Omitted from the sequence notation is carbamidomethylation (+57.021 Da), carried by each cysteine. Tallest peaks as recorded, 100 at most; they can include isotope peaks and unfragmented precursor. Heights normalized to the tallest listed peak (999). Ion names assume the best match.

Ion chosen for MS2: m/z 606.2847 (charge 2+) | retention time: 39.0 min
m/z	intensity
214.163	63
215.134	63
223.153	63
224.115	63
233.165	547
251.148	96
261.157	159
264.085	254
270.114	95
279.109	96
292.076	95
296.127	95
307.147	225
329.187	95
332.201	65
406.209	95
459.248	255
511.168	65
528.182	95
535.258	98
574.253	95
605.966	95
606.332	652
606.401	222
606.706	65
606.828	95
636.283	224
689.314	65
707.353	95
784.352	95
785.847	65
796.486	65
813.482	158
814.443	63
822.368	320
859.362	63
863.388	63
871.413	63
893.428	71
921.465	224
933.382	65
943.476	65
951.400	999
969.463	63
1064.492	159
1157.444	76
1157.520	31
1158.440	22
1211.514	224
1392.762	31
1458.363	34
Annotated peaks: y8 at 951.400; a2 at 233.165; y7 at 822.368; y2 at 307.147; b2 at 261.157; y9 at 1064.492; y4 at 535.258; y3 at 406.209; y6 at 707.353; y8-H2O at 933.382
Peptide call: FLEDATEVCK
ID confidence: very strong
Mods: only the fixed ones; Calculated mass: 1210.5540 Da; Error: +0.7 ppm; Bonds covered: 7 of 9; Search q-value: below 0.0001; Neutral mass: 1210.555 Da

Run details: The sample under study is from Oncorhynchus mykiss. Sample details: material: posterior intestinal mucosa; treatment: Yersinia ruckeri biotype 2 (A7959-11) bath exposure; time: 3 days post exposure; extract: FASP tryptic digest. The digesting enzyme was trypsin. Note that the instrument was TripleTOF 5600.